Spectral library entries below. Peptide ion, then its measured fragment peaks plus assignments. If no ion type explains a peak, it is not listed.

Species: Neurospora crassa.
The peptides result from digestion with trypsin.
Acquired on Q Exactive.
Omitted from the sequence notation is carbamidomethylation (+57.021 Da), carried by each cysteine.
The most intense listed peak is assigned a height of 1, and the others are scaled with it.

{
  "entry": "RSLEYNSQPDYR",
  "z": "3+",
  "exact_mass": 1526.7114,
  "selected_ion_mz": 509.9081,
  "mz_array": [101.072, 102.055, 112.087, 136.076, 158.093, 175.119, 329.229, 338.182, 357.224, 453.209, 458.274, 486.268, 550.262, 621.337, 649.329, 661.295, 763.372],
  "intensity_array": [0.08, 0.21, 0.11, 0.82, 0.11, 0.37, 0.07, 1.00, 0.13, 0.07, 0.09, 0.50, 0.45, 0.10, 0.30, 0.08, 0.19],
  "label": ["imm. Q", "imm. E", "imm. R-NH3", "imm. Y", "y1-NH3", "y1", "a3", "y2", "b3", "y3", "a4", "b4", "y4", "a5", "b5", "y5-NH3", "b6"]
}
Estimated probability: 99%

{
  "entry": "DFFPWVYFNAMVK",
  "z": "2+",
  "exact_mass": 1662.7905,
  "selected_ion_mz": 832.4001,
  "mz_array": [104.053, 120.081, 129.102, 130.086, 136.076, 147.113, 159.092, 217.133, 235.107, 245.129, 246.181, 256.144, 263.102, 284.139, 317.127, 333.156, 377.224, 425.182, 448.258, 562.304, 709.383, 872.434, 971.509, 1157.586, 1254.637],
  "intensity_array": [0.15, 1.00, 0.25, 0.12, 0.25, 0.17, 0.51, 0.19, 0.94, 0.10, 0.10, 0.42, 0.39, 0.65, 0.06, 0.10, 0.09, 0.07, 0.08, 0.10, 0.15, 0.32, 0.25, 0.10, 0.11],
  "label": ["imm. M", "imm. F", "y1-H2O", "y1-NH3", "imm. Y", "y1", "imm. W", "internal FP-CO", "a2", "internal FP", "y2", "internal PW-CO", "b2", "internal PW", "internal NAM", "internal FNA", "y3", "internal YFN", "y4", "y5", "y6", "y7", "y8", "y9", "y10"]
}
Estimated probability: 99%

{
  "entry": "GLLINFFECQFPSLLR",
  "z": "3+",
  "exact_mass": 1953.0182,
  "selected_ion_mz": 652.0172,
  "mz_array": [101.071, 102.055, 120.081, 133.043, 143.118, 171.113, 173.128, 175.119, 183.113, 185.092, 199.180, 201.123, 227.174, 228.133, 234.123, 262.118, 276.135, 277.117, 280.165, 284.197, 289.095, 293.188, 298.176, 341.219, 401.286, 409.184, 488.322, 568.342, 585.371, 732.440, 860.499],
  "intensity_array": [0.07, 0.04, 1.00, 0.05, 0.09, 0.10, 0.02, 0.14, 0.03, 0.04, 0.06, 0.04, 0.03, 0.06, 0.05, 0.04, 0.02, 0.03, 0.03, 0.13, 0.04, 0.04, 0.03, 0.03, 0.03, 0.03, 0.06, 0.03, 0.52, 0.12, 0.05],
  "label": ["imm. Q", "imm. E", "imm. F", "imm. C(cam)", "a2", "b2", "internal SL-CO", "y1", "internal SL-H2O", "internal PS", "internal LL-CO", "internal SL", "internal LL", "internal IN", "internal NF-CO", "internal NF", "internal QF", "internal FE", "internal PSL-H2O", "b3", "internal CQ", "y5++", "internal PSL", "internal LIN", "y3", "internal NFF", "y4", "y5-NH3", "y5", "y6", "y7"]
}
Estimated probability: 99%

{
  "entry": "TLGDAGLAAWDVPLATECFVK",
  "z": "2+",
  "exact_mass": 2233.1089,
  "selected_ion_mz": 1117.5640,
  "mz_array": [120.081, 129.102, 130.086, 147.113, 159.092, 183.149, 187.145, 197.128, 211.144, 215.139, 242.149, 246.181, 254.150, 282.181, 286.139, 312.154, 313.187, 369.176, 387.188, 440.214, 458.222, 497.232, 553.280, 610.318, 681.359, 682.317, 752.386, 783.365, 854.401, 1064.543, 1163.611, 1278.636],
  "intensity_array": [0.19, 0.34, 0.13, 0.22, 0.16, 0.10, 0.31, 0.17, 0.14, 0.23, 0.22, 0.19, 0.07, 0.16, 0.17, 0.12, 0.15, 0.16, 0.19, 0.18, 0.06, 0.31, 0.30, 0.25, 0.20, 0.20, 0.13, 0.19, 0.22, 1.00, 0.21, 0.26],
  "label": ["imm. F", "y1-H2O", "y1-NH3", "y1", "imm. W", "internal PL-CO", "a2", "b2-H2O", "internal PL", "b2", "internal AGL", "y2", "b3-H2O", "internal PLA", "internal LGD", "internal DVP", "internal AGLA", "b4-H2O", "b4", "b5-H2O", "b5", "b6-H2O", "y4", "b7-H2O", "b8-H2O", "y5", "b9-H2O", "y6", "y7", "y9", "y10", "y11"]
}
Estimated probability: 99%

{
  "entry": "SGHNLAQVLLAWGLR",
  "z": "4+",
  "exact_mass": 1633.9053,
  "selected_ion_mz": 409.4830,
  "mz_array": [101.071, 110.071, 112.087, 158.092, 159.091, 175.119, 185.128, 185.164, 200.102, 213.160, 252.109, 257.641, 258.121, 264.109, 271.176, 281.639, 288.202, 309.130, 328.196, 345.224, 354.673, 396.162, 481.249, 509.247, 514.276, 531.304, 580.281, 602.340, 691.314, 708.344, 715.424, 790.379, 807.407, 828.501, 920.487],
  "intensity_array": [0.17, 0.14, 0.04, 0.18, 0.84, 0.64, 0.07, 0.15, 0.04, 0.08, 0.05, 0.33, 0.05, 0.05, 0.05, 0.05, 0.15, 0.03, 0.13, 1.00, 0.16, 0.19, 0.06, 0.28, 0.03, 0.59, 0.21, 0.59, 0.05, 0.49, 0.29, 0.04, 0.29, 0.07, 0.13],
  "label": ["imm. Q", "imm. H", "imm. R-NH3", "y1-NH3", "imm. W", "y1", "internal LA", "internal VL-CO", "internal AQ", "internal VL", "internal HN", "y4-NH3++", "internal AW", "b3-H2O", "y2-NH3", "b6-H2O++", "y2", "internal GHN", "y3-NH3", "y3", "b7++", "b4", "a5", "b5", "y4-NH3", "y4", "b6", "y5", "b7-NH3", "b7", "y6", "b8-NH3", "b8", "y7", "b9"]
}
Estimated probability: 99%